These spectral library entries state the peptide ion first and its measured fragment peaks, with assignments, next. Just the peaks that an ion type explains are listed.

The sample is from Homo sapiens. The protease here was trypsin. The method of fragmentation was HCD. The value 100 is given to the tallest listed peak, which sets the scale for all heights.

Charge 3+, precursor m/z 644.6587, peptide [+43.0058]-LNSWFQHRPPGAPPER
110.072	8	Imm-H
120.081	19	Imm-F
129.102	100	a1
157.097	38	b1
159.092	35	Imm-W
175.119	53	y1
271.140	33	b2
274.119	9	int. SW
330.178	10	a3
340.162	31	b3-H2O
358.173	35	b3
410.720	17	y8(2+)
488.770	26	y9(2+)
498.268	15	y4
526.242	18	b4-H2O
557.301	43	y10(2+)
592.630	7	y15(3+)
621.329	39	y11(2+)
638.984	8	p-NH3(3+)
694.864	100	y12(2+)
723.381	16	y7
787.904	44	y13(2+)
820.433	51	y8
831.421	51	y14(2+)
879.932	11	y15-NH3(2+)
888.442	40	y15(2+)
Match probability: 0.99